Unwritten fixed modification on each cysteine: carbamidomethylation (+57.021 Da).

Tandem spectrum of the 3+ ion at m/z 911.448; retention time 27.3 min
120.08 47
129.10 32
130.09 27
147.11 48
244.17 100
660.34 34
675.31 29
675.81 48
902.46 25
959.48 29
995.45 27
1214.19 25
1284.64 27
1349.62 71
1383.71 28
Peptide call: SRIETDSLGPVEVPDGAYWGAQTQR
Match probability: 60%
What each peak is:
660.34  y6
675.31  y12++
675.81  y12++ isotope
902.46  b8
959.48  b9
1284.64  b12
1349.62  y12
1383.71  b13

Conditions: Recorded for this sample: material: biological traces on historical clothing; extract: SDS-PAGE single band, trypsin digest. Enzyme used for proteolysis: trypsin. Instrument used: Orbitrap Astral.